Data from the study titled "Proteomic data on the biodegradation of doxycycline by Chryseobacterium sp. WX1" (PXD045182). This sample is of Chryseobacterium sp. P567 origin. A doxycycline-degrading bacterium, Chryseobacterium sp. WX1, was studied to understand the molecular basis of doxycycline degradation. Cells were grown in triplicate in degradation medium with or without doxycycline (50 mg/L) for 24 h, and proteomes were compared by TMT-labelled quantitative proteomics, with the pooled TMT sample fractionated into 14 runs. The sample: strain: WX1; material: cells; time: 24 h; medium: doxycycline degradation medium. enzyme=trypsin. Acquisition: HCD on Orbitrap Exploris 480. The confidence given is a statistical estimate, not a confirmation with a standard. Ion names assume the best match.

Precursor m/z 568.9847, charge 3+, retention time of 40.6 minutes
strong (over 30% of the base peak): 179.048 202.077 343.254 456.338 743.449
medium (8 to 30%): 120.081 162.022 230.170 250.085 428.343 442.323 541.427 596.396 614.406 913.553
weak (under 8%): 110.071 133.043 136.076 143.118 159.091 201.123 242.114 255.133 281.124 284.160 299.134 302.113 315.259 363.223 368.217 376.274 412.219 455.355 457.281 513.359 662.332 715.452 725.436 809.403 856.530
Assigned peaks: 179.048 y1 +C(cam), 250.085 y2 +A, 343.254 b1 +(tmt)-I, 442.323 b2 +V, 513.359 b3 +A, 614.406 b4 +T, 743.449 b5 +E, 856.530 b6 +I, 913.553 b7 +G, 596.396 b4-H2O, 725.436 b5-H2O, 315.259 a1, 715.452 a5, 133.043 imm. C(cam), 230.170 tag ion
Peptide: (tmt)-IVATEIGLGATSIAC(cam)
Probability: 99%
Modified residues: a TMT 6/10/11-plex tag on the N-terminus and carbamidomethylation on C15
Formula: C71[13C]4H130N17[15N]O24S
Precursor error: -0.5 ppm
Order not shown by the fragments: L8-I13